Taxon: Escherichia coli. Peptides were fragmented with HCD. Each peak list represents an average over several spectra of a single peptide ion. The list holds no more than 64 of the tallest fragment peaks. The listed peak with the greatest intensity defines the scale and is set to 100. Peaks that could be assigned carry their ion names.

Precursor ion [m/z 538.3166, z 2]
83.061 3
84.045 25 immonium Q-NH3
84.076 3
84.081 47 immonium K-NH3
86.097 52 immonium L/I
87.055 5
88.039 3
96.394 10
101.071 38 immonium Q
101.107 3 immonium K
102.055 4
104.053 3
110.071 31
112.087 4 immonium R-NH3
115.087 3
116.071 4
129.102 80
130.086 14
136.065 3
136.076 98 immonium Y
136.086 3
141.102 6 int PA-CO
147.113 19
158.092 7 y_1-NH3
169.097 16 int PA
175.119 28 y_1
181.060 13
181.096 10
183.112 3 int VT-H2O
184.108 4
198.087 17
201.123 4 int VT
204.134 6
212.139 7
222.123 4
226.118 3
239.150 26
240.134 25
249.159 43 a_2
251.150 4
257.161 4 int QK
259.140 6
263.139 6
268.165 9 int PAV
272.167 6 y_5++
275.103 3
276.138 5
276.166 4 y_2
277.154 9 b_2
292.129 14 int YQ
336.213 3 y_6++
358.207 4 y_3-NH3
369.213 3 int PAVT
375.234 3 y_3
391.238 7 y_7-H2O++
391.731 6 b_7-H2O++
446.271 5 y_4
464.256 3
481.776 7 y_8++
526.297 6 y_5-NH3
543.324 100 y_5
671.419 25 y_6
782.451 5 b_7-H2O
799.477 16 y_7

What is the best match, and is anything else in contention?
LYQKPAVTR (confidence 0.99)

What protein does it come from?
RNase E specificity factor CsrD (csrD, P13518), residues 414 to 422.

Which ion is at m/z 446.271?
At m/z 446.271 the ion is y_4, which denotes the last 4 residues (AVTR), charge 1+.

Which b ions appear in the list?
b2.